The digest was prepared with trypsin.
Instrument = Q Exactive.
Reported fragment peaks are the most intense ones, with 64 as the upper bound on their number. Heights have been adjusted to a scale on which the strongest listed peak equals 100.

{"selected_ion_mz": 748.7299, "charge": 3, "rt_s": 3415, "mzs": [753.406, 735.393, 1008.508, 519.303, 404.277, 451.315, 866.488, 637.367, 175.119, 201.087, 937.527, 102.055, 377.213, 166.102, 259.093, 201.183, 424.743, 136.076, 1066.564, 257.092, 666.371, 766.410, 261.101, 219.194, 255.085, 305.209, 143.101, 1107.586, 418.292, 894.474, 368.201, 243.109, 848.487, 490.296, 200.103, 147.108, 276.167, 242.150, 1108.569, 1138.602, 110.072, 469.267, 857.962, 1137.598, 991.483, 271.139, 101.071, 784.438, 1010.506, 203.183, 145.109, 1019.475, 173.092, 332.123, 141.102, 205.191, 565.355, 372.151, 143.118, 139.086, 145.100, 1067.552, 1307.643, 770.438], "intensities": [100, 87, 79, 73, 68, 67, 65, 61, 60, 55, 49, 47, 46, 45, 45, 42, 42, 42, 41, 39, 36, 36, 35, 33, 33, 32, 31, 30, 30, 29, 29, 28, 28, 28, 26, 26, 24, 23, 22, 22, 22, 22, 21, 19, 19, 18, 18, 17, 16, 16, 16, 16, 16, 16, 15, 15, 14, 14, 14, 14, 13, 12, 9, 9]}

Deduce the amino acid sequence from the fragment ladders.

The precursor appears at m/z 748.7299 with charge 3+; its neutral mass is 2243.168 Da.

In the y series, reading runs from the C-terminus and begins at water plus a proton (19.018):
y1 175.119: +156.101 = R
y2 276.167: +101.048 = T
y3 377.213: +101.046 = T
y4 490.296: +113.083 = L/I
y5 637.367: +147.071 = F
y6 766.410: +129.043 = E
y7 894.474: +128.064 = Q
y8 1008.508: +114.034 = N
y9 1107.586: +99.078 = V
Taking the last y ion from MH+ leaves 1136.59 = a gap (residues unknown)

b ions read from the N-terminal end; the starting point is a proton (1.007):
b1 418.292: +417.285 = L/I with the terminal +304.21
b ion 1066.564: +648.272 = a gap (residues unknown)
b ion 1137.598: +71.034 = A

What the steps support is [iTRAQ8plex]-L(648.272 Da)AVNQEFLTTR; they leave the rest open. Any L could be I.

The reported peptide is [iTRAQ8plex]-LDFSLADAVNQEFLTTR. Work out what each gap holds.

648.272 Da is DFSLAD, whose residues add up to 648.276.
Peptide mass: 2243.174 Da (calculated).

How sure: almost certain, 99%
Ion assignments: 1008.508 (y8), 637.367 (y5), 175.119 (y1), 102.055 (imm(E)), 377.213 (y3), 1066.564 (b7), 766.410 (y6), 1107.586 (y9), 418.292 (b1), 894.474 (y7), 490.296 (y4), 276.167 (y2), 1138.602 (b8 M+1), 1137.598 (b8), 991.483 (y8-NH3), 101.071 (imm(Q)), 372.151 (internal-NQE)